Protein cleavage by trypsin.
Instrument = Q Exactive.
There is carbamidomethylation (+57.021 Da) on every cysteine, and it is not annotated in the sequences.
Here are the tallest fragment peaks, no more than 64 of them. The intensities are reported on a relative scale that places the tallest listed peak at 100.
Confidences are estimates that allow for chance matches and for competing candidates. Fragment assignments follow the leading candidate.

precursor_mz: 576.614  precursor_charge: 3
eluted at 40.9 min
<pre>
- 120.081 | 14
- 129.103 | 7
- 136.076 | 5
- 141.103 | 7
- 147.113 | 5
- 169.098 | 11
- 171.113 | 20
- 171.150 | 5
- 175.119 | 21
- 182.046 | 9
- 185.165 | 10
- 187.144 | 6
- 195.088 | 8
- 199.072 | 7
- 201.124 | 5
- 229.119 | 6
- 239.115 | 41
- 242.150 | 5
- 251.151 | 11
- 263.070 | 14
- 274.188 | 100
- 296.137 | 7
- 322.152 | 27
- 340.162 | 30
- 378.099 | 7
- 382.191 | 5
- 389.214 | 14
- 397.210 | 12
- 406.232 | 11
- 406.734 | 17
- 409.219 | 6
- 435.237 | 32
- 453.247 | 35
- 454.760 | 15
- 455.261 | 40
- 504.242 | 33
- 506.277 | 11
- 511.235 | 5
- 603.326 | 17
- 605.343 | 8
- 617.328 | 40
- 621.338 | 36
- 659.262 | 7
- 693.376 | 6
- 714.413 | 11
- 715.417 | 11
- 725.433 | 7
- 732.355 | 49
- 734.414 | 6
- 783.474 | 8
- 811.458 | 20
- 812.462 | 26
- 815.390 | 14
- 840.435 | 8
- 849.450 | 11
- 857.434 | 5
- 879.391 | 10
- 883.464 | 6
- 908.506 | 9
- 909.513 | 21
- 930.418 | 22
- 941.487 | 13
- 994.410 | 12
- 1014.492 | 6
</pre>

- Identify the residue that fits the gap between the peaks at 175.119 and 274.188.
  The gap amounts to 99.069; the matching residue is valine (V) at residue mass 99.068.

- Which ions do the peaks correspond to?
  175.12 y1 | 274.19 y2 | 389.21 y3 | 504.24 y4 | 617.33 y5 | 732.36 y6 | 879.39 y7 | 994.41 y8 | 239.12 b2 | 340.16 b3 | 453.25 b4 | 621.34 b6 | 734.41 b7 | 849.45 b8 | 815.39 y7-CH4SO | 930.42 y8-CH4SO | 322.15 b3-H2O | 435.24 b4-H2O | 603.33 b6-H2O | 141.10 int. PA-CO | 169.10 int. PA | 201.12 int. LD-CO | 229.12 int. LD | 263.07 int. DM[Oxidation] | 378.10 int. DM[Oxidation]D | 397.21 int. PALD

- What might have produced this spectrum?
  THTIPALDM[Oxidation]DLDDVR
Confidence: 99%

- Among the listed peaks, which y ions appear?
  y1, y2, y3, y4, y5, y6, y7 and y8.

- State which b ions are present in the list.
  b2, b3, b4, b6, b7 and b8.

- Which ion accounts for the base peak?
  At m/z 274.188 the ion is y2, which denotes the last 2 residues (VR), charge 1+.

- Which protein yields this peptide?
  1-acylglycerone phosphate reductase (FUG_LOCUS580733, A0A4U9EJQ2, Gibberella zeae), residues 89 to 103.